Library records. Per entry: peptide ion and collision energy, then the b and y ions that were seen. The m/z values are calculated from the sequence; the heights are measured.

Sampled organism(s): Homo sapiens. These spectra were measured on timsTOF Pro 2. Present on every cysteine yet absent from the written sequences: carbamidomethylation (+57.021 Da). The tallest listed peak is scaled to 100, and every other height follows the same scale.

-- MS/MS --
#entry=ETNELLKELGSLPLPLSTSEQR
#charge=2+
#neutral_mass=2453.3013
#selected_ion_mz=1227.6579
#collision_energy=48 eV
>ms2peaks
Mz 474.183 Int 100.0 b4
Mz 587.267 Int 81.5 b5
Mz 1070.573 Int 48.1 b9
Mz 1127.594 Int 37.0 b10
Mz 1127.605 Int 85.2 y10
Mz 1240.690 Int 100.0 y11

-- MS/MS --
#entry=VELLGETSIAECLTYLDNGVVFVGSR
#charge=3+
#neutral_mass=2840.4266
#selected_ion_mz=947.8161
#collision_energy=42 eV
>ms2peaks
Mz 319.172 Int 23.0 y3
Mz 342.202 Int 52.9 b3
Mz 418.241 Int 31.0 y4
Mz 525.272 Int 43.7 y10^2
Mz 565.309 Int 25.3 y5
Mz 641.350 Int 26.4 b6
Mz 664.378 Int 27.6 y6
Mz 742.398 Int 50.6 b7
Mz 763.446 Int 50.6 y7
Mz 934.510 Int 29.9 y9
Mz 1013.551 Int 100.0 b10
Mz 1049.537 Int 27.6 y10
Mz 1050.525 Int 11.5 y19^2
Mz 1162.621 Int 25.3 y11
Mz 1325.685 Int 28.7 y12
Mz 1426.733 Int 31.0 y13

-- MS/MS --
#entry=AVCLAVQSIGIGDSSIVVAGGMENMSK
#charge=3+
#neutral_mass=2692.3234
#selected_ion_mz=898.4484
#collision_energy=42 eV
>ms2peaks
Mz 331.143 Int 41.4 b3
Mz 365.185 Int 55.8 y3
Mz 444.228 Int 72.1 b4
Mz 479.228 Int 31.7 y4
Mz 512.234 Int 62.5 y10^2
Mz 515.265 Int 41.4 b5
Mz 561.768 Int 24.0 y11^2
Mz 608.271 Int 34.6 y5
Mz 614.333 Int 100.0 b6
Mz 705.342 Int 59.6 y14^2
Mz 742.392 Int 70.2 b7
Mz 791.366 Int 44.2 y16^2
Mz 796.333 Int 46.1 y7
Mz 853.354 Int 65.4 y8
Mz 924.391 Int 79.8 y9
Mz 942.508 Int 20.2 b9
Mz 999.529 Int 23.1 b10
Mz 1023.460 Int 38.5 y10
Mz 1112.613 Int 41.4 b11
Mz 1122.528 Int 37.5 y11
Mz 1169.635 Int 11.5 b12
Mz 1235.612 Int 24.0 y12
Mz 1322.644 Int 39.4 y13
Mz 1371.694 Int 10.6 b14
Mz 1581.725 Int 9.6 y16

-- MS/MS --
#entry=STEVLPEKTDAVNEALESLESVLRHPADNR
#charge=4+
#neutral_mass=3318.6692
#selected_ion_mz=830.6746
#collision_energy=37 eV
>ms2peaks
Mz 289.162 Int 64.4 y2
Mz 318.130 Int 70.1 b3
Mz 355.172 Int 28.7 y6^2
Mz 417.198 Int 91.9 b4
Mz 530.282 Int 100.0 b5
Mz 539.299 Int 63.2 y9^2
Mz 572.279 Int 24.1 y5
Mz 582.815 Int 55.2 y10^2
Mz 586.296 Int 35.6 b11^2
Mz 703.879 Int 13.8 y12^2
Mz 747.395 Int 86.2 y13^2
Mz 756.377 Int 16.1 b7
Mz 757.373 Int 39.1 b14^2
Mz 792.891 Int 55.2 b15^2
Mz 811.916 Int 55.2 y14^2
Mz 868.458 Int 11.5 y15^2
Mz 903.977 Int 34.5 y16^2
Mz 957.471 Int 31.0 b18^2
Mz 968.498 Int 65.5 y17^2
Mz 978.523 Int 49.4 y8
Mz 1025.519 Int 70.1 y18^2
Mz 1075.053 Int 34.5 y19^2
Mz 1078.534 Int 47.1 b20^2
Mz 1100.547 Int 51.7 b10
Mz 1110.572 Int 28.7 y20^2
Mz 1171.584 Int 57.5 b11
Mz 1270.652 Int 67.8 b12
Mz 1282.657 Int 49.4 y23^2
Mz 1374.706 Int 25.3 b25^2
Mz 1395.704 Int 11.5 y25^2

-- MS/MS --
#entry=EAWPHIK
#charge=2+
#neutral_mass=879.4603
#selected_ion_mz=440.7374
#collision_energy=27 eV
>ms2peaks
Mz 260.197 Int 15.5 y2
Mz 387.166 Int 6.9 b3
Mz 397.256 Int 10.5 y3
Mz 494.309 Int 100.0 y4
Mz 680.388 Int 28.8 y5
Mz 751.425 Int 3.0 y6